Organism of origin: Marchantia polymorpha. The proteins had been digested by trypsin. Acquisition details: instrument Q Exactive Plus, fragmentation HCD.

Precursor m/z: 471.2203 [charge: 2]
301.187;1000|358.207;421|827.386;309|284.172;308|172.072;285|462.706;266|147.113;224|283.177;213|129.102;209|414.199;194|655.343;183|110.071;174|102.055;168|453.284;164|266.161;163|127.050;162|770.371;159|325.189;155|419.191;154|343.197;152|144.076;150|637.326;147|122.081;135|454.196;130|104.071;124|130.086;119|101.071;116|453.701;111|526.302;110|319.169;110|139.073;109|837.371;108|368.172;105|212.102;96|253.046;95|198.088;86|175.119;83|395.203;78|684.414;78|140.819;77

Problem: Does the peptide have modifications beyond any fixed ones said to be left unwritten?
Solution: Negative.

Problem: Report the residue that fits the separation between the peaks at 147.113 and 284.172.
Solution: A residue mass of 137.059, that of histidine (H), matches the observed gap of 137.059.

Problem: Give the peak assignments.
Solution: 827.386 -> y7, 284.172 -> y2, 172.072 -> b2, 462.706 -> precursor-NH3++, 147.113 -> y1, 129.102 -> y1-H2O, 414.199 -> y7++, 655.343 -> y5, 110.071 -> imm. H, 102.055 -> imm. E, 266.161 -> y2-H2O, 770.371 -> y6, 144.076 -> a2, 637.326 -> y5-H2O, 130.086 -> y1-NH3, 526.302 -> y4, 319.169 -> y5-H2O++, 395.203 -> y3-H2O

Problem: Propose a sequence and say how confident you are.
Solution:
#1 NGDELEHK - 0.99

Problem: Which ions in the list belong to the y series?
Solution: y1, y2, y4, y5, y6 and y7.

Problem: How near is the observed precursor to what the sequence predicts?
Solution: m/z calculated: 471.2198. Resulting error: +1.1 ppm.

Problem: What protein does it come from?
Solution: DOG1 domain-containing protein (AXG93_4129s1010, A0A176VE34), residues 256 to 263 (shared; other genes: 1).

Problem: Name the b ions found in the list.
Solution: b2.